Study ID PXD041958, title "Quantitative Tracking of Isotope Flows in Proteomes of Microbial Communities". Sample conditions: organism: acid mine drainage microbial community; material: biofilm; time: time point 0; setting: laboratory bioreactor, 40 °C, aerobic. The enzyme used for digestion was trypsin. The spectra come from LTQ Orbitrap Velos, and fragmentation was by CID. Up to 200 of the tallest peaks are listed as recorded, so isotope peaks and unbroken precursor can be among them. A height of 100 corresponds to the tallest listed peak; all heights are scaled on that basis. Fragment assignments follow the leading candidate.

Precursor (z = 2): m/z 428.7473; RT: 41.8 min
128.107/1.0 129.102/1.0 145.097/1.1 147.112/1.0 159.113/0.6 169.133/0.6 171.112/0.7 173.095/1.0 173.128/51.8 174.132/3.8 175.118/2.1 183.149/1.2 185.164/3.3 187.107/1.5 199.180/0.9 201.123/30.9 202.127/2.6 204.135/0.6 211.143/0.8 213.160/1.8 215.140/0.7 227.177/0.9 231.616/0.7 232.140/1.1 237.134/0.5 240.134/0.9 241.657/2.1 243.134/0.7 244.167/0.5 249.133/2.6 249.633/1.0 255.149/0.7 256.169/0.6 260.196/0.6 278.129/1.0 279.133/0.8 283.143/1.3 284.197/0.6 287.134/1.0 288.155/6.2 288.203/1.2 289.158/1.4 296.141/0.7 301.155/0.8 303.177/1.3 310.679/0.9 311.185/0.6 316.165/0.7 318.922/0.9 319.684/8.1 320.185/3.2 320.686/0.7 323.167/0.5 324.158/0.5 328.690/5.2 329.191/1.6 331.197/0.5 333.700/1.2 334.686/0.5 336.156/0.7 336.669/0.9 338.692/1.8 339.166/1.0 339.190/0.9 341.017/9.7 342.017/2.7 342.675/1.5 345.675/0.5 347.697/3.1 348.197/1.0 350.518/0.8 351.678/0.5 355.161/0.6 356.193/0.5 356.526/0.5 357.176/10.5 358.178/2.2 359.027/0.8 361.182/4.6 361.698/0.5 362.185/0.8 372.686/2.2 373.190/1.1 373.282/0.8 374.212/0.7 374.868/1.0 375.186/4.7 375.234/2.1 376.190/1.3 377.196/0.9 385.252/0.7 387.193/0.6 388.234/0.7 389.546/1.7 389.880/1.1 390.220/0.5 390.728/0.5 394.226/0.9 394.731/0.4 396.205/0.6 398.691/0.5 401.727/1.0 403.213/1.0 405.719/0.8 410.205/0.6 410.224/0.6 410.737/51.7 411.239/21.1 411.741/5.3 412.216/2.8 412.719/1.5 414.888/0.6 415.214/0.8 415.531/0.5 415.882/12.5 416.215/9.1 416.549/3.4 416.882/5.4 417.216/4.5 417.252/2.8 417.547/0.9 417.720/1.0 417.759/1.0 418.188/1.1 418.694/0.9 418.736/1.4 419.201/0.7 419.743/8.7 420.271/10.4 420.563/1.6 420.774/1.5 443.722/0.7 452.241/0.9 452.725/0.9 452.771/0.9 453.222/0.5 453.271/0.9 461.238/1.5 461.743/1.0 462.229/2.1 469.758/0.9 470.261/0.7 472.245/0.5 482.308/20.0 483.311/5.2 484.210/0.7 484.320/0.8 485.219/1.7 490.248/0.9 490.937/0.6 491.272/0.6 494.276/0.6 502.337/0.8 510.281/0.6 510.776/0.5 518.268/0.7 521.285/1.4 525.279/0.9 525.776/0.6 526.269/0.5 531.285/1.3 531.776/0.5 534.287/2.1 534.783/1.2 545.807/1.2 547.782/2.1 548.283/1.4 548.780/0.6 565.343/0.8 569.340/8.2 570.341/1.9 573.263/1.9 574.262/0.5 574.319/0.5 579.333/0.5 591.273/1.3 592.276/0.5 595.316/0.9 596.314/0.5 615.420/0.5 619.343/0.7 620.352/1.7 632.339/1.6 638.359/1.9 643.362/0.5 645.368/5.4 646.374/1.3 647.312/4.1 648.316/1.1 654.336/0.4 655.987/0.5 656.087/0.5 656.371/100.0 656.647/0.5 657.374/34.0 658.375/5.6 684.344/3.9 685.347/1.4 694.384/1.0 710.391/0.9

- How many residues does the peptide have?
  A total of 8 residues.

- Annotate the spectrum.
  y1+ +R = 175.118 | y2+ +L = 288.203 | y3+ +P = 385.252 | y4+ +P = 482.308 | y4++ = 241.657 | y5+ +S = 569.340 | y6+ +S = 656.371 | y6++ = 328.690 | b2+ +SI = 201.123 | b3+ +S = 288.155 | b4+ +S = 375.186 | y6-H2O+ = 638.359 | y6-H2O++ = 319.684 | b4-H2O+ = 357.176 | a2+ = 173.128 | prec-H2O++ = 419.743 | internal PL-CO = 183.149 | internal PL = 211.143 | a2+ iso1 = 174.132 | b2+ iso1 = 202.127 | b3+ iso1 = 289.158 | y6-H2O++ iso1 = 320.185 | y6-H2O++ iso2 = 320.686 | y6++ iso1 = 329.191 | b4-H2O+ iso1 = 358.178 | b4+ iso1 = 376.190 | y4+ iso1 = 483.311 | y5+ iso1 = 570.341 | y6+ iso1 = 657.374 | y6+ iso2 = 658.375

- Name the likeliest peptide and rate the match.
  SISSPPLR [fairly confident]